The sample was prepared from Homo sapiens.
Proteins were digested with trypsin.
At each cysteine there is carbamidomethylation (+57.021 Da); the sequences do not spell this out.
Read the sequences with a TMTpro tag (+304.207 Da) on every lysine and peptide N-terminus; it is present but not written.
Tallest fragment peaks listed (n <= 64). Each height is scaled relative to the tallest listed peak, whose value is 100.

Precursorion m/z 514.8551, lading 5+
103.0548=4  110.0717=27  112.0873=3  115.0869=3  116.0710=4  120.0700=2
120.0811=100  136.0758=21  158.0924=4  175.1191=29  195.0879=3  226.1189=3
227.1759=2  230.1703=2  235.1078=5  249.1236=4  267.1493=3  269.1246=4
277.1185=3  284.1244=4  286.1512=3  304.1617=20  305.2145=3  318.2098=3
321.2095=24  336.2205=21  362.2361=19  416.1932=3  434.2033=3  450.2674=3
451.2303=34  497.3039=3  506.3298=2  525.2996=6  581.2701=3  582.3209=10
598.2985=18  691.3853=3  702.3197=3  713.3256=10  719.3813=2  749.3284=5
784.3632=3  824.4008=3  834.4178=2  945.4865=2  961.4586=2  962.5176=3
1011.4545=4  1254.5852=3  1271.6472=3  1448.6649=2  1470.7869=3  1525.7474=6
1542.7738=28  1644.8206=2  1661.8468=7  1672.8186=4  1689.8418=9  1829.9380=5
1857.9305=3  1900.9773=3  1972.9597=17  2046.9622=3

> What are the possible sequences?
GYGHSRPPDRDFPADFFER (high)

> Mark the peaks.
{"y_1+": 175.1191, "y_2+": 304.1617, "y_3+": 451.2303, "y_3++": 226.1189, "y_4+": 598.2985, "y_5+": 713.3256, "y_6+": 784.3632, "b_1+": 362.2361, "b_2+": 525.2996, "b_3+": 582.3209, "b_4+": 719.3813, "b_6+": 962.5176, "b_9+": 1271.6472, "b_11+": 1542.7738, "b_12+": 1689.8418, "b_14+": 1857.9305, "b_15+": 1972.9597, "y_1-NH3+": 158.0924, "y_2-H2O+": 286.1512, "y_3-NH3+": 434.2033, "y_4-NH3+": 581.2701, "y_8-NH3+": 1011.4545, "b_6-NH3+": 945.4865, "b_11-NH3+": 1525.7474, "b_12-NH3+": 1672.8186, "a_2+": 497.3039, "a_4+": 691.3853, "a_12+": 1661.8468, "a_14+": 1829.9380, "internal-GH": 195.0879, "internal-FE-CO": 249.1236, "internal-FE": 277.1185, "internal-PAD": 284.1244, "imm. H": 110.0717, "imm. R-NH3": 112.0873, "imm. F": 120.0811, "imm. Y": 136.0758, "tag ion": 305.2145}

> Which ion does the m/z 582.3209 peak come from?
m/z 582.3209, ion b_3+, the first 3 residues (GYG), charge 1+.